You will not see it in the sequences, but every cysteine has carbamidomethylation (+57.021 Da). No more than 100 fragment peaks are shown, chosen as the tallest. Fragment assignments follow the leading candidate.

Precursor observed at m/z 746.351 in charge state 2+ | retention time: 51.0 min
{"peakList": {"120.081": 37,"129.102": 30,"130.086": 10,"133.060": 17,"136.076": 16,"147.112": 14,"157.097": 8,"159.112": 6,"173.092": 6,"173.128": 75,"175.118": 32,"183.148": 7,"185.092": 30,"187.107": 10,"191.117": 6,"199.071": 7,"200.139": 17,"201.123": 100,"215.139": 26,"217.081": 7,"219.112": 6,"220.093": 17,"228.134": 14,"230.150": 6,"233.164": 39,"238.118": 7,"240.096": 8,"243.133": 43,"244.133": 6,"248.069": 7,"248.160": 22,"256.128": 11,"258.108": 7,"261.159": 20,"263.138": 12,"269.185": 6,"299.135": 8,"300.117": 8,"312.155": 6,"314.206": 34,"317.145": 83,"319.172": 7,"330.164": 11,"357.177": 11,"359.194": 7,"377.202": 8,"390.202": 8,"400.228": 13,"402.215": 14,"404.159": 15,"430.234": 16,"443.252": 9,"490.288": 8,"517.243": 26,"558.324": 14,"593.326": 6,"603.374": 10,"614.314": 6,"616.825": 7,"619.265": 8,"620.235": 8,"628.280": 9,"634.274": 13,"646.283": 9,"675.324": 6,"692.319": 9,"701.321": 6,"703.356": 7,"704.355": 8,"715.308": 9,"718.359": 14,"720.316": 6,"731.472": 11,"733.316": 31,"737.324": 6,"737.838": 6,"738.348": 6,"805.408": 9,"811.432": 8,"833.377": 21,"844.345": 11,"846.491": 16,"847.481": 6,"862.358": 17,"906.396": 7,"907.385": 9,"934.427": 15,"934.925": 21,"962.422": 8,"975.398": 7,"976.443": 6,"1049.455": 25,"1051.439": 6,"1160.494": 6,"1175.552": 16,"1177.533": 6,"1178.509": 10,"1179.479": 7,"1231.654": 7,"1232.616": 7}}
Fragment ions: 133.060 [y1], 220.093 [y2], 317.145 [y3], 430.234 [y4], 558.324 [y5], 718.359 [y6], 833.377 [y7], 962.422 [y8], 1049.455 [y9], 1178.509 [y10], 201.123 [b2], 314.206 [b3], 443.252 [b4], 1175.552 [b10], 299.135 [y3-H2O], 300.117 [y3-NH3], 701.321 [y6-NH3], 1160.494 [y10-H2O], 173.128 [a2], 737.838 [precursor-NH3++], 312.155 [int LES-H2O], 330.164 [int LES], 402.215 [int CKL], 404.159 [int DCK], 517.243 [int DCKL]
Proposed peptide: SLLESEDCKLPSN, very strong
Molecular formula: C61H102N16O25S; Observed mass: 1490.687 Da; Peptide ends: one end was not made by the enzyme

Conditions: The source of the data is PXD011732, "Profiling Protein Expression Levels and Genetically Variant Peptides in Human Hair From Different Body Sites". The biological source of the sample is Homo sapiens. Protein digestion was performed with trypsin. Fragmentation by HCD; spectra measured on Q Exactive.